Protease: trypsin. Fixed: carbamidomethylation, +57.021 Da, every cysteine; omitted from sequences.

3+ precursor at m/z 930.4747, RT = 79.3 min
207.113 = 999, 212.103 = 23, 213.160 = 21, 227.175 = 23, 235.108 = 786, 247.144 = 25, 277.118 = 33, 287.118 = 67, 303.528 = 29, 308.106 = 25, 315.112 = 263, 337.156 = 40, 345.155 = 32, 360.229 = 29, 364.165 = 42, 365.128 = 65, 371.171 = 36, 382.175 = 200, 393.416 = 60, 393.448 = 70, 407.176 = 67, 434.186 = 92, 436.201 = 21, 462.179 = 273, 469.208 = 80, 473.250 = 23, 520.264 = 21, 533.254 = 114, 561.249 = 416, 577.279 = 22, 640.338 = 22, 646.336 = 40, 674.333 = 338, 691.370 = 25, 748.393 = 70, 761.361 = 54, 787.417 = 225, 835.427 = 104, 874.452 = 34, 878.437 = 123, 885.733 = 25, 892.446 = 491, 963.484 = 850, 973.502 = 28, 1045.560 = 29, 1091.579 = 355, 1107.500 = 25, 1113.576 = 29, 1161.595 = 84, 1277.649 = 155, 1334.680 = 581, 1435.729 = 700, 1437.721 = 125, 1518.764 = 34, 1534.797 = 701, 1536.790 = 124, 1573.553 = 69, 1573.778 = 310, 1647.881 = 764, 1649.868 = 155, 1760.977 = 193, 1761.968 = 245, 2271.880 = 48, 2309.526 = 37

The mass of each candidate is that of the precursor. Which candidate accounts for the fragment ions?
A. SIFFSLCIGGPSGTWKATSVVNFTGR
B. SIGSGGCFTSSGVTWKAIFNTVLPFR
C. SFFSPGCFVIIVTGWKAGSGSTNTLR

Choice C, SFFSPGCFVIIVTGWKAGSGSTNTLR. Per candidate, the matched b and y ions number 0 for A, 0 for B and 15 for C.

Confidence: very high, 99%
Ion assignments: 691.370 y6; 748.393 y7 +G; 835.427 y8 +S; 892.446 y9 +G; 963.484 y10 +A; 1091.579 y11 +K; 1277.649 y12 +W; 1334.680 y13 +G; 1435.729 y14 +T; 1534.797 y15 +V; 1647.881 y16 +I; 1760.977 y17 +I; 235.108 b2 +SF; 382.175 b3 +F; 469.208 b4 +S; 364.165 b3-H2O; 1437.721 b13-H2O; 207.113 a2; 213.160 VI internal; 227.175 II internal; 247.144 FV internal; 308.106 CF internal; 315.112 PGC internal; 345.155 TGW internal; 360.229 FVI internal; 365.128 GCF internal; 407.176 CFV internal; 462.179 PGCF internal; 473.250 TGWK internal; 561.249 PGCFV internal; 674.333 PGCFVI internal; 1761.968 y17 isotope